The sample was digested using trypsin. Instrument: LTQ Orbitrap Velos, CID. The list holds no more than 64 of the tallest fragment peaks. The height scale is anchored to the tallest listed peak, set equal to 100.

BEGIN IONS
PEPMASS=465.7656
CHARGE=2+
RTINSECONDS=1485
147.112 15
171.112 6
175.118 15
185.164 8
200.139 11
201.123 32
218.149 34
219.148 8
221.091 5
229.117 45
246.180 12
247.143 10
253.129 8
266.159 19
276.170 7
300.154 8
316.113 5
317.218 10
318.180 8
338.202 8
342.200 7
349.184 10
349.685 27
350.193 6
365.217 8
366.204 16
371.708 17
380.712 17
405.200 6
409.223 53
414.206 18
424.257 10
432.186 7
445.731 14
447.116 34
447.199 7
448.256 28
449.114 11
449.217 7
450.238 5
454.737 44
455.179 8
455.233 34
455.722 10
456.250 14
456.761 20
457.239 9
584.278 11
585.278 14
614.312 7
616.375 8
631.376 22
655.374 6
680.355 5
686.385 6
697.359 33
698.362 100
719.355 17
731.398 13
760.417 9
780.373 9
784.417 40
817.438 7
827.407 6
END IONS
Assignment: IGQ[Deamidated]GKEAVK
Confidence in the match: uncertain
Lower-ranked matches: LGQ[Deamidated]GKEAVK [uncertain]
I/L variants: identical fragment masses.
Peak identities, taking the likeliest candidate:
147.11  y1
246.18  y2
317.22  y3
631.38  y6
760.42  y7
380.71  y7++
817.44  y8
409.22  y8++
171.11  b2
300.15  b3
614.31  b6
784.42  b8
371.71  y7-H2O++
456.76  precursor-H2O++